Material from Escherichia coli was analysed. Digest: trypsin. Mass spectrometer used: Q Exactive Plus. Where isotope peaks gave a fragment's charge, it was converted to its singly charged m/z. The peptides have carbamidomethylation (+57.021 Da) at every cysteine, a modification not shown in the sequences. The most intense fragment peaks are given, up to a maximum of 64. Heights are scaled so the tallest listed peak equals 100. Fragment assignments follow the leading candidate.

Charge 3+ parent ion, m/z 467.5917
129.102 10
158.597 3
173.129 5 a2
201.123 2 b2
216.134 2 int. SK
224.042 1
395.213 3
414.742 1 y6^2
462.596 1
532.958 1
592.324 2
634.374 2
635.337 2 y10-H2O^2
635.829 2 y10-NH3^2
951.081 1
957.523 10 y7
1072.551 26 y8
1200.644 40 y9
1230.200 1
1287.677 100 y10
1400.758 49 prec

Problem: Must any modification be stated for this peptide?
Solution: No.

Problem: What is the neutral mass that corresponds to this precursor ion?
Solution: Computed: 1399.753 Da. Method: (m/z − 1.00728) × 3.

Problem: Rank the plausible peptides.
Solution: LSKDEQLQQRR
Confidence: 99%

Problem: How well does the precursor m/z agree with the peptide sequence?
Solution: Compared with the calculated m/z (467.5917), the error amounts to +0.1 ppm.